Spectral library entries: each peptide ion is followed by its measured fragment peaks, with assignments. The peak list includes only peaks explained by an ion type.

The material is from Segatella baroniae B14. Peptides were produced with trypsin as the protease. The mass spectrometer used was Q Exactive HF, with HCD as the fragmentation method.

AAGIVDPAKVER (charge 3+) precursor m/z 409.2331
86.10 100 immonium L/I
101.11 1 immonium K
112.09 1 immonium R-NH3
115.09 23 a2
143.08 12 b2
158.09 3 y1-NH3
175.12 13 y1
200.10 3 b3
242.15 2 int AGI
270.18 1 int GIV
284.13 3 int DPA
297.19 2 int PAK
301.68 1 y5++
304.16 1 y2
350.21 30 y6++
403.23 4 y3
457.26 8 y8++
513.80 2 y9++
531.33 7 y4
542.31 10 y10++
602.36 7 y5
699.41 39 y6
814.44 12 y7
913.51 7 y8
Certainty: 99%

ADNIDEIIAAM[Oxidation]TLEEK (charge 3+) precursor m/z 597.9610
129.10 22 y1-H2O
130.09 13 y1-NH3
147.11 18 y1
157.13 9 int IA-CO
159.08 10 a2
185.13 8 int IA
187.07 14 b2
187.14 6 int TL-CO
197.13 6 int TL-H2O
200.14 19 int NI-CO
215.14 12 int TL
219.08 8 int AM[Oxidation]
228.13 10 int NI
230.08 12 int DN
243.13 8 int EI
245.08 28 int DE
249.09 6 int M[Oxidation]T
258.14 18 y2-H2O
276.16 20 y2
301.11 31 b3
343.16 11 int DNI
358.16 29 int IDE
386.20 14 a4
387.19 32 y3-H2O
405.20 23 y3
414.20 15 b4
471.24 7 int IDEI
512.19 9 b5-NH3
518.28 28 y4
529.22 9 b5
601.32 10 y5-H2O
619.33 52 y5
630.27 8 a6
640.25 7 b6-H2O
641.24 29 b6-NH3
658.27 49 b6
702.37 29 y6-CH4SO
743.35 9 a7
748.35 7 y6-H2O
753.34 7 b7-H2O
754.32 32 b7-NH3
766.36 46 y6
771.35 47 b7
773.40 46 y7-CH4SO
819.39 11 y7-H2O
837.40 67 y7
844.44 69 y8-CH4SO
867.41 7 b8-NH3
884.43 8 b8
890.43 14 y8-H2O
908.44 100 y8
957.53 23 y9-CH4SO
1021.52 30 y9
Certainty: 99%

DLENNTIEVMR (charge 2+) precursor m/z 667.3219
102.06 6 immonium E
104.05 52 immonium M
175.12 17 y1
201.12 100 a2
229.12 30 b2
289.13 3 y2-NH3
306.16 15 y2
358.16 7 b3
405.23 20 y3
534.27 40 y4
647.35 31 y5
748.40 28 y6
845.42 7 y7-NH3
862.44 25 y7
959.46 13 y8-NH3
976.49 42 y8
1087.52 4 y9-H2O
1088.51 12 y9-NH3
1105.53 21 y9
Certainty: 99%

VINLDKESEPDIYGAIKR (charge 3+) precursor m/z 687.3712
175.12 19 y1
185.09 3 int PD-CO
185.16 48 a2
200.14 8 y3-NH3++
213.09 25 int PD
213.16 16 b2
221.09 2 int YG
228.13 15 int IN
244.13 6 int DK
272.68 6 y5++
286.19 3 y2-NH3
292.13 2 int YGA
303.21 5 y2
326.17 7 int PDI
327.20 18 b3
343.16 6 int NLD
354.21 14 y6++
410.75 6 y7++
412.29 2 a4
416.30 8 y3
440.29 3 b4
471.26 2 int NLDK
487.33 11 y4
516.79 24 y9++
527.33 3 y5-NH3
544.36 85 y5
616.65 2 y16+++
654.35 3 y17+++
690.40 4 y6-NH3
707.42 100 y6
753.40 12 y13++
794.44 3 b7-H2O
801.91 2 y14-H2O++
810.91 13 y14++
812.45 8 b7
820.50 29 y7
858.46 2 y15-H2O++
867.46 7 y15++
881.48 3 b8-H2O
899.48 6 b8
915.47 12 y16-H2O++
924.48 28 y16++
935.53 20 y8
981.02 5 y17++
1010.51 9 b9-H2O
1015.56 2 y9-NH3
1032.58 60 y9
1143.62 2 y10-H2O
1161.62 7 y10
1222.59 2 b11-H2O
1230.65 2 y11-H2O
1240.60 24 b11
1248.66 17 y11
1353.69 3 b12
1359.68 3 y12-H2O
1377.70 11 y12
1620.81 3 y14
Certainty: 99%